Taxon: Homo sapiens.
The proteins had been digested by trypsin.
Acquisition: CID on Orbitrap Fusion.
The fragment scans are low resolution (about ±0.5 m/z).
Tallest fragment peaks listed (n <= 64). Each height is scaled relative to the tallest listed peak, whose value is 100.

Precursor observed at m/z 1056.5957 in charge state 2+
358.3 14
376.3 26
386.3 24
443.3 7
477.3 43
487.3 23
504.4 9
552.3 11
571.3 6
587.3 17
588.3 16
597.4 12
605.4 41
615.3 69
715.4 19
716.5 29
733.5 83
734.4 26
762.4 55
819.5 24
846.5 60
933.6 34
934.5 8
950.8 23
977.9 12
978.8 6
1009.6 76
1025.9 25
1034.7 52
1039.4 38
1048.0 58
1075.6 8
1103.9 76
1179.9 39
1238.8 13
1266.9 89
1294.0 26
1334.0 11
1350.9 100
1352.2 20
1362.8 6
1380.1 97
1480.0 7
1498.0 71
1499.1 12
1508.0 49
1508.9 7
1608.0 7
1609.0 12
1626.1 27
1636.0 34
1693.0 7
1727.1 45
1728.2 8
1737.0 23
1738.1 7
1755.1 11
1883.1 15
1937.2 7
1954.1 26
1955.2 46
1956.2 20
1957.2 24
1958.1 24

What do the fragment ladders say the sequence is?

At charge 2+, a precursor m/z of 1056.5957 gives a neutral mass of 2111.177 Da.

y fragments, read from the C-terminus, starting with one water and one proton (19.018):
y1 376.3: +357.3 = K(+229.16)
y2 477.3: +101.0 = T
y3 605.4: +128.1 = Q
y4 733.5: +128.1 = Q
y5 846.5: +113.0 = L/I
y6 1009.6: +163.1 = Y
y? 1179.9: +170.3 = tentatively A + V, or G + L/I, order unknown
y? 1294.0: +114.1 = N
y? 1350.9: +56.9 = G
y? 1498.0: +147.1 = F
y? 1626.1: +128.1 = Q
y? 1727.1: +101.0 = T
Delta (MH+ - last y): 385.1 = tentatively R, or G + V, after taking off the terminal +229.16, order unknown

b-ion ladder, read starting at the N-terminus, from a single proton (1.007):
b? 386.3: +385.3 = tentatively R, or G + V, after taking off the terminal +229.16, order unknown
b? 487.3: +101.0 = T
b? 615.3: +128.0 = Q
b? 762.4: +147.1 = F
b? 819.5: +57.1 = G
b? 933.6: +114.1 = N
b? 1103.9: +170.3 = tentatively A + V, or G + L/I, order unknown
b? 1266.9: +163.0 = Y
b? 1380.1: +113.2 = L/I
b? 1508.0: +127.9 = Q
b? 1636.0: +128.0 = Q
b? 1737.0: +101.0 = T
MH+ minus water minus the last b ion: 357.2 = K(+229.16)

What the steps support is [385.3]TQFGN[170.3]YLQQTK[+229.1629]; they leave the rest open. L is written for L/I.

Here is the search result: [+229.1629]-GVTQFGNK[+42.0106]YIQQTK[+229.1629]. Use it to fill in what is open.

[+229.1629]-GV weighs 385.253, for the gap of 385.3.
K[+42.0106] weighs 170.106, for the gap of 170.3.
The peptide's calculated mass is 2111.178 Da.

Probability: 99%
Peak labels: a2 or y1-H2O (358.3); y1 (376.3); b2 (386.3); y2 (477.3); b3 (487.3); b4-H2O (597.4); y3 (605.4); b4 (615.3); y4-NH3 (716.5); y4 (733.5); y4 M+1 (734.4); b5 (762.4); b6 (819.5); y5 (846.5); b7 (933.6); b7 M+1 (934.5); y6 (1009.6); parent-H2O(2+) (1048.0); a8 (1075.6); b8 (1103.9); y7 (1179.9); a9 (1238.8); b9 (1266.9); y8 (1294.0); y9-NH3 (1334.0); y9 (1350.9); b10-NH3 (1362.8); b10 (1380.1); y10 (1498.0); y10 M+1 (1499.1); b11 (1508.0); b11 M+1 (1508.9); y11-NH3 (1609.0); y11 (1626.1); b12 (1636.0); y12 (1727.1); y12 M+1 (1728.2); b13 (1737.0); b13 M+1 (1738.1)